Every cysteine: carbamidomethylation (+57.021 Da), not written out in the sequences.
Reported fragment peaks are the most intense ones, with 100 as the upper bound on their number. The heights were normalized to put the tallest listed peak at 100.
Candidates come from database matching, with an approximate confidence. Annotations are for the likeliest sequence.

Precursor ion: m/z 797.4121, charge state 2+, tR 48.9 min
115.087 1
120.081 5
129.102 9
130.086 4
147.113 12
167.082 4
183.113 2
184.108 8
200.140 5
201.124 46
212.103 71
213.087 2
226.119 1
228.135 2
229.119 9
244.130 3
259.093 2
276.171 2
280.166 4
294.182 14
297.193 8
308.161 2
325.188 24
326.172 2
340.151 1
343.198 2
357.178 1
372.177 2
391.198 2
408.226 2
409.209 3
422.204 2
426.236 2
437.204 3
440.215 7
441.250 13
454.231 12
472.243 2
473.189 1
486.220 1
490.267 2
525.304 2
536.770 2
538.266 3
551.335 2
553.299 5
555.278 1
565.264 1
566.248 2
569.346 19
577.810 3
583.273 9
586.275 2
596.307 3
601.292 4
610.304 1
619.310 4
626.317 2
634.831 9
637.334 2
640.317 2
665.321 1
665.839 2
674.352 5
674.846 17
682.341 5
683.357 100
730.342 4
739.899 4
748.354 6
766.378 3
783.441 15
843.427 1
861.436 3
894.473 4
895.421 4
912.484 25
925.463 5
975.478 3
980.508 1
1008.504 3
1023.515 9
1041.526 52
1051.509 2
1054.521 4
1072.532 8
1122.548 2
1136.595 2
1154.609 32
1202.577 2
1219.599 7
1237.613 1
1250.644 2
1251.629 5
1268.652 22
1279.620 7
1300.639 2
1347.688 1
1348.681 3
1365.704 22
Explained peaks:
| m/z | ion |
|---|---|
| 683.357 | y11 2+ |
| 212.103 | PN internal |
| 1041.526 | y8 |
| 201.124 | a2 |
| 1154.609 | y9 |
| 912.484 | y7 |
| 325.188 | LPN internal |
| 1365.704 | y11 |
| 1268.652 | y10 |
| 569.346 | y4 |
| 674.846 | y11-NH3 2+ |
| 783.441 | y6 |
| 294.182 | y2 |
| 441.250 | y3 |
| 454.231 | PNIE internal |
| 147.113 | y1 |
| 1023.515 | y8-H2O |
| 583.273 | PNIEE internal |
| 634.831 | y10 2+ |
| 129.102 | y1-H2O |
| 229.119 | b2 |
| 184.108 | PN-CO internal |
| 440.215 | b4 |
| 674.352 | y11-H2O 2+ |
| 682.341 | b6 |
| 1251.629 | y10-NH3 |
| 200.140 | NI-CO internal |
| 120.081 | immonium F |
| 553.299 | b5 |
| 130.086 | y1-NH3 |
| 894.473 | y7-H2O |
| 739.899 | y12 2+ |
| 244.130 | DK internal |
| 577.810 | y9 2+ |
| 1348.681 | y11-NH3 |
| 538.266 | DKFF internal |
| 276.171 | y2-H2O |
| 228.135 | NI internal |
| 551.335 | y4-H2O |
| 326.172 | b3 |
| 259.093 | EE internal |
| 1136.595 | y9-H2O |
| 343.198 | VDK internal |
| 626.317 | y10-NH3 2+ |
| 490.267 | VDKF internal |
| 308.161 | b3-H2O |
| 391.198 | DKF internal |
| 1250.644 | y10-H2O |
| 1300.639 | b11 |
| 525.304 | a5 |
| 372.177 | IEE internal |
| 422.204 | b4-H2O |
| 472.243 | EVDK internal |
| 665.321 | b6-NH3 |
| 486.220 | NIEE internal |
| 357.178 | NIE internal |
| 1347.688 | y11-H2O |
| 473.189 | EEVD internal |
Interpretation: DLPNIEEVDKFFK
Reliability: confident, 99%
Not ruled out: none found
Molecular formula: C74H112N16O23
Monoisotopic mass: 1592.8086 Da
Precursor mass error: +0.6 ppm
Bonds covered: 11 of 12
Residues the ladder does not order: V8-D9

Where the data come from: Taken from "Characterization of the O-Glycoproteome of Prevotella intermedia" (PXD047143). The sample was taken from Prevotella intermedia ATCC 25611 = DSM 20706. Experimental condition: strain: ATCC 25611. Digestion enzyme: trypsin. The mass spectrometer was Orbitrap Fusion Lumos.